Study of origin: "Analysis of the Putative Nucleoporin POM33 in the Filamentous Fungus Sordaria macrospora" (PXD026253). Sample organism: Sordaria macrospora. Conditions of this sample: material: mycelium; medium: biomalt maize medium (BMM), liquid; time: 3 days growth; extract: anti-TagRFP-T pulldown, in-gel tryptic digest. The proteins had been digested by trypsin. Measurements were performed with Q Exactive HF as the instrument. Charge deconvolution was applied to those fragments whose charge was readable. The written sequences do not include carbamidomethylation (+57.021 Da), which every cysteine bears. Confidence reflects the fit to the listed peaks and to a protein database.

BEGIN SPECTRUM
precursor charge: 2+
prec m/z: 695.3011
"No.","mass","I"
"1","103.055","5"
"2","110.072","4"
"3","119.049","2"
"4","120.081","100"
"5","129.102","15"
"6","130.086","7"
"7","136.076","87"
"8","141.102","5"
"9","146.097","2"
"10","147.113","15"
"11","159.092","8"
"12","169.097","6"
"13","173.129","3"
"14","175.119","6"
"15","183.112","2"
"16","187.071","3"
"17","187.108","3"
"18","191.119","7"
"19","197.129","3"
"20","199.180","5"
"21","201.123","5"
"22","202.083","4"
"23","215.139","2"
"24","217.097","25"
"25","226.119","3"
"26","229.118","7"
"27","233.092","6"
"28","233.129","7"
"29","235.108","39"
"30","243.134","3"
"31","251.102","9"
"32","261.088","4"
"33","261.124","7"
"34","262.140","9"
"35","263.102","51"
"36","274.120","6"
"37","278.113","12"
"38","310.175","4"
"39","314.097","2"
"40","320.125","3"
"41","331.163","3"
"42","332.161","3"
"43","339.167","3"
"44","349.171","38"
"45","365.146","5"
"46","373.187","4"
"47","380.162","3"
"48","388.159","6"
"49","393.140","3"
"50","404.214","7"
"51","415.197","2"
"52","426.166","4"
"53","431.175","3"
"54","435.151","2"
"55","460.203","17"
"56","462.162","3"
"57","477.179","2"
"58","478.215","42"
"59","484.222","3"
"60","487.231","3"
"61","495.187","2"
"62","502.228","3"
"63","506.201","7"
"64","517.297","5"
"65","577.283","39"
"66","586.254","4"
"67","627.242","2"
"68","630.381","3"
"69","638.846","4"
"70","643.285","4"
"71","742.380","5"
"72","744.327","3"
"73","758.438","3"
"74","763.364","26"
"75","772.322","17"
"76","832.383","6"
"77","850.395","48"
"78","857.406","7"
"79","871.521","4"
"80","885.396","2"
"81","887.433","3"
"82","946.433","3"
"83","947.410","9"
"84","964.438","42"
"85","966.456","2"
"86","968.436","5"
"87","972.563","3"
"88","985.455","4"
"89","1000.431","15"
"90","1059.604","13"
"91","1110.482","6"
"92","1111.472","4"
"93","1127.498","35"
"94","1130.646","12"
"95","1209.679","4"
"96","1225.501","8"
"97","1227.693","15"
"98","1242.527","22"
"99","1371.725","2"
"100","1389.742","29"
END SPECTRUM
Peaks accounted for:
y1 +K	147.113
y2 +D	262.140
y3 +S	349.171
y4 +E	478.215
y5 +V	577.283
y6 +W	763.364
y7 +S	850.395
y8 +N	964.438
y9 +Y	1127.498
y10 +D	1242.527
b2 +FD	263.102
b3 +Y	426.166
b5 +NS	627.242
y1-H2O	129.102
y1-NH3	130.086
y3-H2O	331.163
y4-H2O	460.203
y7-H2O	832.383
y8-H2O	946.433
y8-NH3	947.410
y9-NH3	1110.482
a2	235.108
internal VE-CO	201.123
internal NS	202.083
internal VE	229.118
internal SW	274.120
internal YN	278.113
internal YNS	365.146
internal SWV	373.187
internal NSW	388.159
internal DYN	393.140
internal WVE	415.197
internal VESD	431.175
internal NSWV	487.231
internal SWVE	502.228
imm(F)	120.081
imm(Y)	136.076
imm(W)	159.092
Candidate peptides:
  FDYNSWVESDK, 99%
Elemental formula: C63H84N14O22 | Calculated mass: 1388.5885 Da | From protein: ANP1 protein (SMACR_05540, A0A8S8ZTX1) | Stretches of unproven order: none